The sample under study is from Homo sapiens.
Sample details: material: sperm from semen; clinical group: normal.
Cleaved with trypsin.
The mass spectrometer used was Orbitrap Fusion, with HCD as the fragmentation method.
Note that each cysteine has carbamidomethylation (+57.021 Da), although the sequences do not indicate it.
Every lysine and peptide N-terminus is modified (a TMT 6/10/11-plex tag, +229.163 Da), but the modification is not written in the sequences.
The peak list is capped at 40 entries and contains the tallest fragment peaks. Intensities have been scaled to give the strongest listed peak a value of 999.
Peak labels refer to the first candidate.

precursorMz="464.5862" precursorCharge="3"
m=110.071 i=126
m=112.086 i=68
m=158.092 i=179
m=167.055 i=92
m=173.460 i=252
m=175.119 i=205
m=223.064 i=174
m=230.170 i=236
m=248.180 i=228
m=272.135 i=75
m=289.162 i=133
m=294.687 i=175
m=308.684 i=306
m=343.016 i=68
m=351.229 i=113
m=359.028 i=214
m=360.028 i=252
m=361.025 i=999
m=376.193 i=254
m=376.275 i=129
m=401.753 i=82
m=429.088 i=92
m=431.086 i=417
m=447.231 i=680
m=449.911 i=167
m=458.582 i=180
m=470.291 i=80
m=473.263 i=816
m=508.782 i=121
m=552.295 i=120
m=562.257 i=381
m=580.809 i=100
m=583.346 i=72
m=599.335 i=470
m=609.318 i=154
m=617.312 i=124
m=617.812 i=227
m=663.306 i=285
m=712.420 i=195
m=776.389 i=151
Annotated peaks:
m/z 175.12: y1
m/z 289.16: y3
m/z 376.19: y4
m/z 447.23: y5
m/z 562.26: y6
m/z 663.31: y7
m/z 776.39: y8
m/z 308.68: b3++
m/z 473.26: b6++
m/z 508.78: b7++
m/z 552.30: b8++
m/z 580.81: b9++
m/z 609.32: b10++
m/z 158.09: y1-NH3
m/z 272.14: y3-NH3
m/z 470.29: b2-NH3
m/z 599.34: b3-NH3
m/z 712.42: b4-NH3
m/z 458.58: p-H2O+++
m/z 112.09: immonium R-NH3
m/z 230.17: intact tag
Ranking: {"RTELTDASGGR": "99%"}
PTMs: only the fixed ones
Monoisotopic mass: 1390.7367 Da
Precursor error: +0.0 ppm
Matched intensity: 56%
Cleavages seen: 8 of 10
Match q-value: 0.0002
From protein: Disco-interacting protein 2 homolog A (DIP2A, Q14689)
Protein positions: 1438-1448
Measured neutral mass: 1390.737 Da
Order not shown by the fragments: R1-E3